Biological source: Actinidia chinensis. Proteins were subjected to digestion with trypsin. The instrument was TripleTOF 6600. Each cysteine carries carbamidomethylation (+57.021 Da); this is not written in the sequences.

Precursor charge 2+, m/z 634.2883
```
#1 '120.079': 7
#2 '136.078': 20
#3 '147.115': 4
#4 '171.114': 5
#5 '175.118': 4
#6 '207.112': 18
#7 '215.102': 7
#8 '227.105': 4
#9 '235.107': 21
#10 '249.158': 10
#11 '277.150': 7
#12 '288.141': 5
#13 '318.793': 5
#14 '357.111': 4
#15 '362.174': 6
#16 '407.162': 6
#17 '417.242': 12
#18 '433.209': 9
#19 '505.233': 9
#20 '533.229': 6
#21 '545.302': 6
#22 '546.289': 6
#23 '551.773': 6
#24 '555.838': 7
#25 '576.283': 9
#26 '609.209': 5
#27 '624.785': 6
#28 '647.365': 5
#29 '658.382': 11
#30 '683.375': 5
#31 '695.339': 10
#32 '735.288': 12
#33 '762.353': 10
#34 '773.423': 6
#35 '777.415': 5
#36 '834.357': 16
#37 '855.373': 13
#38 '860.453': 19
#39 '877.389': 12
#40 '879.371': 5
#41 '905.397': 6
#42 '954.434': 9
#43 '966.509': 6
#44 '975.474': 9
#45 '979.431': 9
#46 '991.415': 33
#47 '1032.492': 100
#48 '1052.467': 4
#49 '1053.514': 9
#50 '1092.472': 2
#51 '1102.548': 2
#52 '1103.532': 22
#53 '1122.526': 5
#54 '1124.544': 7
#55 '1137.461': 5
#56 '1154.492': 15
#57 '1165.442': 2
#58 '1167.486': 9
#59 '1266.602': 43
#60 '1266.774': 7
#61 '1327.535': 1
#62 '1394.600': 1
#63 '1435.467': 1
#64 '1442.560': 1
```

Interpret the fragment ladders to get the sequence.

A precursor at m/z 634.2883 with charge 2+ means a neutral mass of 1266.562 Da.

y-ion ladder, read starting at the C-terminus, from H2O plus a proton (19.018):
y1 175.118: +156.100 = R
y ion 505.233: +330.115 = an unread stretch
y ion 576.283: +71.050 = A
y ion 762.353: +186.070 = W
y ion 877.389: +115.036 = D
y ion 991.415: +114.026 = N
y ion 1154.492: +163.077 = Y
MH+ - last y ion: 113.08 = L/I

That gives LYNDWA<gap 330.115>R; these steps do not settle the rest. Read L as L or I.

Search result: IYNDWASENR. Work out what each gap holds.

- SEN: calculated 330.118, observed 330.115
The peptide's calculated mass is 1266.563 Da.

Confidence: 99%
Peak annotations: 136.08: imm Y; 175.12: y1; 249.16: a2; 277.15: b2; 505.23: y4; 576.28: y5; 762.35: y6; 877.39: y7; 979.43: b8; 991.42: y8; 1137.46: y9-17; 1154.49: y9